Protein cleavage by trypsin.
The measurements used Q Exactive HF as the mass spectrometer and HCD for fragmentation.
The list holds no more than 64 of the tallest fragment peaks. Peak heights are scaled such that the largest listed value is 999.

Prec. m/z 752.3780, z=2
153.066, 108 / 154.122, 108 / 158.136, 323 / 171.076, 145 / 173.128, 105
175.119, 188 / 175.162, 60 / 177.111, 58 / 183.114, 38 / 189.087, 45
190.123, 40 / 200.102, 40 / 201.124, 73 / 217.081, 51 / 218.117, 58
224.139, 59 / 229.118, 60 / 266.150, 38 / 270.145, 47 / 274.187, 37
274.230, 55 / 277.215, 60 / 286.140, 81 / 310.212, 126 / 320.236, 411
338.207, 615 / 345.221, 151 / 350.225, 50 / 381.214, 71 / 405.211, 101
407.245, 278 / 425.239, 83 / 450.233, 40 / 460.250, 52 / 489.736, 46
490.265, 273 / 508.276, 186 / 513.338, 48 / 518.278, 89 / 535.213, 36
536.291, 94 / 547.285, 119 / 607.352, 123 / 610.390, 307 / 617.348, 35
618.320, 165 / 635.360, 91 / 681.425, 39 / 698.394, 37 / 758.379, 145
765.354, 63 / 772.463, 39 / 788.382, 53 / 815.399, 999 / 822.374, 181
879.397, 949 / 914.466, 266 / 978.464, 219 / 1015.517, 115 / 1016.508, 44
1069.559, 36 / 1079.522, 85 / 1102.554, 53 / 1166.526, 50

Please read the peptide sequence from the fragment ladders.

The uncharged mass of the precursor at m/z 752.3780 (2+) is 1502.741 Da.

y series, C-terminal residue first, counted from water plus a proton (19.018):
y1 175.119: +156.101 = R
y2 274.187: +99.068 = V
y3 345.221: +71.034 = A
y4 460.250: +115.029 = D
y5 547.285: +87.035 = S
y6 618.320: +71.035 = A
y7 765.354: +147.034 = M(+15.99)
y8 822.374: +57.020 = G
y9 879.397: +57.023 = G
y10 978.464: +99.067 = V
y11 1079.522: +101.058 = T
From the final y ion to the full peptide (MH+): 424.23 = an open gap

b series, reading in from the N-terminus, initial value a proton (1.007):
b? 338.207: +337.200 = an open gap
b? 425.239: +87.032 = S

Partial sequence: [337.200 Da]STVGGM[Oxidation]ASDAVR.

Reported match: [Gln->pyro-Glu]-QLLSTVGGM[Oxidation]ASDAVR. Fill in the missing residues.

337.200: [Gln->pyro-Glu]-QLL, 337.200 by calculation
Whole peptide: calculated 1502.740 Da, measured 1502.741.

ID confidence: near certain, 99%
Peak assignments:
175.119 → y1
274.187 → y2
345.221 → y3
460.250 → y4
547.285 → y5
618.320 → y6
765.354 → y7
822.374 → y8
879.397 → y9
978.464 → y10
489.736 → y10++
1079.522 → y11
338.207 → b3
425.239 → b4
758.379 → y8-CH4SO
815.399 → y9-CH4SO
914.466 → y10-CH4SO
1015.517 → y11-CH4SO
508.276 → b5-H2O
310.212 → a3
286.140 → int(DAV)